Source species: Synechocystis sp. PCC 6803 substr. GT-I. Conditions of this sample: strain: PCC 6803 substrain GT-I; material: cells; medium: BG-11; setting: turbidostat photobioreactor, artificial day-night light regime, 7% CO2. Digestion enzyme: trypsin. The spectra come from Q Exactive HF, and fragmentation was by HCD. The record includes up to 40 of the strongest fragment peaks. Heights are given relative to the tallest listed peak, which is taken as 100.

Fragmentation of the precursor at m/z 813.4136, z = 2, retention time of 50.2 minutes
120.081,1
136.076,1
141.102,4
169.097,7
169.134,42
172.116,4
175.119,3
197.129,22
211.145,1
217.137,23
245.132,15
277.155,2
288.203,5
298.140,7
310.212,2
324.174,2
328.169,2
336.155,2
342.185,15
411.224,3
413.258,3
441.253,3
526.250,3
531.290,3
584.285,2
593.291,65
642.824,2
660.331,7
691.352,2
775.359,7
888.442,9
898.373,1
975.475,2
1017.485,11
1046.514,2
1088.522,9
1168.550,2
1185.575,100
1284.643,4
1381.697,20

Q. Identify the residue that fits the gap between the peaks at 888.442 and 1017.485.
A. Spacing 129.043 -> glutamate (E), residue mass 129.043.

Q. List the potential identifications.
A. MLPVPAELDENELR [confident]

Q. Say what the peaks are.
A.
175.119  y1
288.203  y2
531.290  y4
660.331  y5
775.359  y6
888.442  y7
1017.485  y8
1088.522  y9
1185.575  y10
593.291  y10^2
1284.643  y11
642.824  y11^2
1381.697  y12
691.352  y12^2
245.132  b2
342.185  b3
441.253  b4
1168.550  y10-NH3
584.285  y10-H2O^2
324.174  b3-H2O
217.137  a2
413.258  a4
141.102  PA-CO internal
169.097  PA internal
169.134  PV-CO internal
197.129  PV internal
211.145  LP internal
298.140  PAE internal
310.212  LPV internal
411.224  PAEL internal
526.250  PAELD internal